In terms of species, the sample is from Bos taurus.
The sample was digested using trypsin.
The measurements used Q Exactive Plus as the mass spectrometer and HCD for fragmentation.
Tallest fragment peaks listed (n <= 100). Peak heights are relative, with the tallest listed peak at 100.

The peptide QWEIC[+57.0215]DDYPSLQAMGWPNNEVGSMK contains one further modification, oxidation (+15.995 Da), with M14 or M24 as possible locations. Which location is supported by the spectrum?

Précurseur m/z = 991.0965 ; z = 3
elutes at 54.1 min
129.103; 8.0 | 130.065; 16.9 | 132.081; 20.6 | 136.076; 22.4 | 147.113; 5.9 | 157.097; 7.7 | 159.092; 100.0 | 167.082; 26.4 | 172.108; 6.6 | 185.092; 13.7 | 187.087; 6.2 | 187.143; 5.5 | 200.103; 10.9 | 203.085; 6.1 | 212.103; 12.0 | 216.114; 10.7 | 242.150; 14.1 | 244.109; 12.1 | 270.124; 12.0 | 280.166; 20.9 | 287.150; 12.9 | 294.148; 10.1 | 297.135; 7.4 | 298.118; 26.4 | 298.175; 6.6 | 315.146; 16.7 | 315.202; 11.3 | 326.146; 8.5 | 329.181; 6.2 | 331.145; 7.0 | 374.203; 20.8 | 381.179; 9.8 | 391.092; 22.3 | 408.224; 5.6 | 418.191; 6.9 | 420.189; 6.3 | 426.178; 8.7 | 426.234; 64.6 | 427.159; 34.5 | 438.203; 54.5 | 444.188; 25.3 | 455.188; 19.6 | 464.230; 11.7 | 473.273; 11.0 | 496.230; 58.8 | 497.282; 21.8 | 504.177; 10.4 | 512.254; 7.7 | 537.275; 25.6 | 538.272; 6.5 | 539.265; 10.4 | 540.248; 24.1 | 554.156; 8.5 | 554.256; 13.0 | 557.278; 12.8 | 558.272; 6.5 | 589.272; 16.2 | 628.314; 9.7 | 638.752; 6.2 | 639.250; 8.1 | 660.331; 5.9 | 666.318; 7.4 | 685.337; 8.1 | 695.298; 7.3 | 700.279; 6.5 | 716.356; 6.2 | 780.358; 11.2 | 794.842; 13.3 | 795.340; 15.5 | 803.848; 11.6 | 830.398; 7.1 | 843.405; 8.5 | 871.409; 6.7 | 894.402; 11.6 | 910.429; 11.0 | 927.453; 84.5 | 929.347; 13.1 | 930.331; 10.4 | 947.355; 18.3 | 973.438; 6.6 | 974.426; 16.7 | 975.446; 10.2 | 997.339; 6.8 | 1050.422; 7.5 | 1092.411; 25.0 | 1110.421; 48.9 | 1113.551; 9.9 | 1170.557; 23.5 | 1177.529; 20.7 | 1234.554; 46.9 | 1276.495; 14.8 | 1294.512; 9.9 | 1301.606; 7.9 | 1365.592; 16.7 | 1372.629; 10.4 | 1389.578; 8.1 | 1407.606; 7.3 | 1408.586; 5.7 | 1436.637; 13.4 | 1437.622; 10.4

Localization to M24 is in line with y(4) at 438.203, y(9) 2+ at 496.230 and y(11) at 1234.554; localization to M14 is not. QWEIC[+57.0215]DDYPSLQAMGWPNNEVGSM[+15.9949]K, modified at M24.

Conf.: 99%
Matched peaks: y(1)-H2O = 129.103; immonium Y = 136.076; y(1) = 147.113; int(VG) = 157.097; immonium W = 159.092; int(PS-H2O) = 167.082; int(QA-CO) = 172.108; int(PS) = 185.092; int(QA) = 200.103; int(AM) = 203.085; int(PN) = 212.103; int(GW-CO) = 216.114; int(LQ) = 242.150; int(GW) = 244.109; int(PSL-H2O) = 280.166; a(2) = 287.150; y(2) = 294.148; b(2)-H2O = 297.135; b(2)-NH3 = 298.118; int(PSL) = 298.175; b(2) = 315.146; int(PNN) = 326.146; int(SLQ) = 329.181; int(QAM) = 331.145; y(4)-CH4SO = 374.203; y(3) = 381.179; int(C[+57.0215]DD) = 391.092; y(4)-H2O = 420.189; b(3)-H2O = 426.178; int(PSLQ) = 426.234; b(3)-NH3 = 427.159; y(4) = 438.203; b(3) = 444.188; int(PNNE) = 455.188; y(9)-CH4SO 2+ = 464.230; y(5)-CH4SO = 473.273; y(9) 2+ = 496.230; int(IC[+57.0215]DD) = 504.177; y(5) = 537.275; b(4)-H2O = 539.265; b(4)-NH3 = 540.248; int(C[+57.0215]DDY) = 554.156; int(PNNEV) = 554.256; b(4) = 557.278; y(10) 2+ = 589.272; int(PSLQAM) = 628.314; y(6) = 666.318; b(5)-NH3 = 700.279; y(7)-CH4SO = 716.356; y(7) = 780.358; y(15)-H2O 2+ = 830.398; y(8) = 894.402; y(9)-CH4SO = 927.453; b(7)-H2O = 929.347; b(7)-NH3 = 930.331; b(7) = 947.355; y(9)-H2O = 973.438; y(9)-NH3 = 974.426; b(8)-H2O = 1092.411; b(8) = 1110.421; y(11)-CH4SO = 1170.557; y(10) = 1177.529; y(11) = 1234.554; b(10)-H2O = 1276.495; b(10) = 1294.512; y(12)-CH4SO = 1301.606; y(12) = 1365.592; y(13)-CH4SO = 1372.629; b(11)-H2O = 1389.578; b(11) = 1407.606; y(13) = 1436.637